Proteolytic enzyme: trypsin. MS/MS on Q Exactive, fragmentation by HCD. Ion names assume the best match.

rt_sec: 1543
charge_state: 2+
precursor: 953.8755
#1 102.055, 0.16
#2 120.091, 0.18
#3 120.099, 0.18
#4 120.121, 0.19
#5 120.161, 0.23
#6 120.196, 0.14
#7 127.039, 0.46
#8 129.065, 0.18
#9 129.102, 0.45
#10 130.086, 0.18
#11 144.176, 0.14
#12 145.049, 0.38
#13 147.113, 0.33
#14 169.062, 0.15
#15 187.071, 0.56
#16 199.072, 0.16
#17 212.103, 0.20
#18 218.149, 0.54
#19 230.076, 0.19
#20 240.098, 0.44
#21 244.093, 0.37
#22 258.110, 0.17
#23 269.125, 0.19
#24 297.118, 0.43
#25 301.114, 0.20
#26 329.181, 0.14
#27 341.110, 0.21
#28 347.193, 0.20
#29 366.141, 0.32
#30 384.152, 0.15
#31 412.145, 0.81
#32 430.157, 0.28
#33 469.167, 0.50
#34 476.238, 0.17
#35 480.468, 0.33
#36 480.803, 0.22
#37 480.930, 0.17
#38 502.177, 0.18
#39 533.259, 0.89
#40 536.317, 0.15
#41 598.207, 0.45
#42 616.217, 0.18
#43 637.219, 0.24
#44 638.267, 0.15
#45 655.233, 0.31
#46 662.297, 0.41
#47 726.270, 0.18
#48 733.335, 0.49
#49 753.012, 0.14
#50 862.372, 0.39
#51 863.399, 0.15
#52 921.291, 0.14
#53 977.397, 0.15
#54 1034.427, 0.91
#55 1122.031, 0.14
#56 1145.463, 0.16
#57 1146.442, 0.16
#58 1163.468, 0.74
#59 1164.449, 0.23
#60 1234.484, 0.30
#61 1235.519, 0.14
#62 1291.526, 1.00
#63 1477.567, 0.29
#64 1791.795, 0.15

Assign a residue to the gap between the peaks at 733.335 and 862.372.
The difference is 129.037, which corresponds to glutamate (E), residue mass 129.043.

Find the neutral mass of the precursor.
It comes to 1905.736 Da, via (m/z − 1.00728) × 2.

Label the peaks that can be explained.
147.11 -> y1 +K; 218.15 -> y2 +A; 347.19 -> y3 +E; 476.24 -> y4 +E; 533.26 -> y5 +G; 662.30 -> y6 +E; 733.34 -> y7 +A; 862.37 -> y8 +E; 977.40 -> y9 +D; 1034.43 -> y10 +G; 1163.47 -> y11 +E; 1291.53 -> y13 +GA; 187.07 -> b2 +EG; 258.11 -> b3 +A; 430.16 -> b5 +GD; 616.22 -> b7 +GE; 129.10 -> y1-H2O; 130.09 -> y1-NH3; 329.18 -> y3-H2O; 1145.46 -> y11-H2O; 1146.44 -> y11-NH3; 169.06 -> b2-H2O; 240.10 -> b3-H2O; 297.12 -> b4-H2O; 412.15 -> b5-H2O; 469.17 -> b6-H2O; 598.21 -> b7-H2O; 655.23 -> b8-H2O; 726.27 -> b9-H2O; 102.06 -> a1; 129.07 -> internal GA; 230.08 -> internal GDG; 244.09 -> internal AGD; 301.11 -> internal GAGD

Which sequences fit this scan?
1) EGAGDGEGAEGDEAEGEEAK, high

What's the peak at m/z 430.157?
Peak m/z 430.157 -> b5: the first 5 residues (EGAGD), charge 1+.

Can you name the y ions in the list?
y1, y2, y3, y4, y5, y6, y7, y8, y9, y10, y11 and y13.

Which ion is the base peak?
That's y13 at m/z 1291.526, in other words the last 13 residues (GAEGDEAEGEEAK), charge 1+.